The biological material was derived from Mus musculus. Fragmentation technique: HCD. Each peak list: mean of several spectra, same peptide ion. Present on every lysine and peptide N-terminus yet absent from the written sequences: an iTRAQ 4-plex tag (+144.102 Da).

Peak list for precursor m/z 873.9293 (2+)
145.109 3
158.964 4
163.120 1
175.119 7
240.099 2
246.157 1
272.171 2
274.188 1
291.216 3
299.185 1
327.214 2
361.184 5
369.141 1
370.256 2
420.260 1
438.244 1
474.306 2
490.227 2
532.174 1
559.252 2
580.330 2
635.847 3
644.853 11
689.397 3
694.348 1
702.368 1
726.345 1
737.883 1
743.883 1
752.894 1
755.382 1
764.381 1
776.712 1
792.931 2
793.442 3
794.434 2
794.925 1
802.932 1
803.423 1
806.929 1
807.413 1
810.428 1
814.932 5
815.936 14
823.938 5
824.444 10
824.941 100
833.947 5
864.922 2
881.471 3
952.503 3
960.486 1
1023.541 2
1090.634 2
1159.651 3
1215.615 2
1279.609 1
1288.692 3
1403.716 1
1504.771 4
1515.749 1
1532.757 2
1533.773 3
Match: TDES(+79.97)KESQSLVR, probability 0.99
Mods: phosphorylation on S4
Molecular formula: C63[13C]6H120N19[15N]2O29P
Explained intensity: 58%
Bond coverage: 8 of 11
Residues the ladder does not order: K5-E6, S7-Q8, S9-L10
Ion assignments:
145.109,cleaved tag
175.119,y1
246.157,b1
274.188,y2
361.184,b2
474.306,y4
490.227,b3
559.252,b4-98
580.330,y9-98^2
644.853,y10-98^2
689.397,y6
702.368,y11-98^2
737.883,b11-98^2
824.941,prec-98^2
864.922,prec-18^2
960.486,b6-98
1090.634,y8
1159.651,y9-98
1288.692,y10-98
1403.716,y11-98